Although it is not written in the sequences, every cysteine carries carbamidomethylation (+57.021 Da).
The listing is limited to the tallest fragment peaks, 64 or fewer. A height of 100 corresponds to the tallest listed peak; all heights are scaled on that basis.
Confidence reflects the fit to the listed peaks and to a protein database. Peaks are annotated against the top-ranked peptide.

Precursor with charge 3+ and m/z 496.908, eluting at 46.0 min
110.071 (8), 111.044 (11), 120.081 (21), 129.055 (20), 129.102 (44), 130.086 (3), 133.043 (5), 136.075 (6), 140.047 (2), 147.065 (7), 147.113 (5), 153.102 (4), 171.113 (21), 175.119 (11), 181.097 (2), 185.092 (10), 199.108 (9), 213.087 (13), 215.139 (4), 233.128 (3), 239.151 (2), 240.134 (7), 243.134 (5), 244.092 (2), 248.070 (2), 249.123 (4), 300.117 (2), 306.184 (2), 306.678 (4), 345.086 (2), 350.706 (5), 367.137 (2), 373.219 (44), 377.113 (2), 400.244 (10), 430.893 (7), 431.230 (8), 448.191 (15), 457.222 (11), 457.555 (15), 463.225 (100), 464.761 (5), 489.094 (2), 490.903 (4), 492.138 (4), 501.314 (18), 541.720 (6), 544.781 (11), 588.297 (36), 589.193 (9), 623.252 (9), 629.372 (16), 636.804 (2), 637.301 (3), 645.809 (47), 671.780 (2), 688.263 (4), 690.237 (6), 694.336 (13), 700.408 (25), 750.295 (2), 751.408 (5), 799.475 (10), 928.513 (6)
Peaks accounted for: 175.119 is y1; 373.219 is y3; 501.314 is y4; 629.372 is y5; 700.408 is y6; 350.706 is y6++; 799.475 is y7; 400.244 is y7++; 928.513 is y8; 464.761 is y8++; 544.781 is y9++; 588.297 is y10++; 645.809 is y11++; 694.336 is y12++; 463.225 is y12+++; 199.108 is b2; 690.237 is b6; 306.184 is y5-H2O++; 306.678 is y5-NH3++; 636.804 is y11-H2O++; 637.301 is y11-NH3++; 181.097 is b2-H2O; 171.113 is a2; 490.903 is prec-H2O+++; 185.092 is int PD-CO; 213.087 is int PD; 248.070 is int SC; 300.117 is int PDS; 377.113 is int SCE; 492.138 is int DSCE; 589.193 is int PDSCE; 688.263 is int PDSCEV; 133.043 is immonium C(cam)
Suggested sequence: TPDSCEVAQKPTR, probability 99%
Monoisotopic mass: 1487.7038 Da; Cleavages seen: 11 of 12; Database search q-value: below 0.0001; Precursor neutral mass: 1487.702 Da

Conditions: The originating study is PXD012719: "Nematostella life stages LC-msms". The sample was obtained from Nematostella vectensis. Enzymatic digestion was performed using trypsin. Fragmentation by HCD; spectra measured on Q Exactive.